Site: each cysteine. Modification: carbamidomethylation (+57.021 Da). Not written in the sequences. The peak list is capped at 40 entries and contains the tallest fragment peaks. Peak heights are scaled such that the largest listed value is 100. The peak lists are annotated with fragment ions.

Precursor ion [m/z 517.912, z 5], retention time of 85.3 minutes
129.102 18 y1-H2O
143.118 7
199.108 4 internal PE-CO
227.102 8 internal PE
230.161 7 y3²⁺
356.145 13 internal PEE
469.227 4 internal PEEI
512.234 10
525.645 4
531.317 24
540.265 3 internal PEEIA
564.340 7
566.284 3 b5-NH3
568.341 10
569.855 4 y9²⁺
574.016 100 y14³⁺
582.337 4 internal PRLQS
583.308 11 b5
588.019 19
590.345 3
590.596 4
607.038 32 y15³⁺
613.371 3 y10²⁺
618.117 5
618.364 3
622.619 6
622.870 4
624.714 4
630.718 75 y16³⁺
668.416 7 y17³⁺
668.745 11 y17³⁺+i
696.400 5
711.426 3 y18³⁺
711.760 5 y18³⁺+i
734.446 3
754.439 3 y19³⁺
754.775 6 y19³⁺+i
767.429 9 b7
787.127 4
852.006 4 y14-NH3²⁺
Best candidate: VKPEEIAVPRLQSPLNILERRK (confidence 90%)
Modified residues: none
Share of listed intensity explained: 74%
Bond coverage: 9 of 21
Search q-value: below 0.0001
Measured neutral mass: 2584.524 Da
Stretches of unproven order: V1-P3, P9-Q12, P14-E19, R20-K22

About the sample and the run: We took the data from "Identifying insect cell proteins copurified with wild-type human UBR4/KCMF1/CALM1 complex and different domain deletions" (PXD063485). Sample: Trichoplusia ni. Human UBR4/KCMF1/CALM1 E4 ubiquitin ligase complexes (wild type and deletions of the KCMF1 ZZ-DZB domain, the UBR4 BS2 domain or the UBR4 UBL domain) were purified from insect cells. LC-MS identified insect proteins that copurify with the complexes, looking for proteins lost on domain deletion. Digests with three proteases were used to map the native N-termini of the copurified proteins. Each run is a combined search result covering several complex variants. Recorded for this sample: strain: High Five cells; material: purified recombinant human UBR4/KCMF1/CALM1 complex with copurified insect proteins; extract: HisTrap affinity and size-exclusion purification. Proteolytic enzyme: trypsin. Acquisition: HCD on Orbitrap Exploris 480.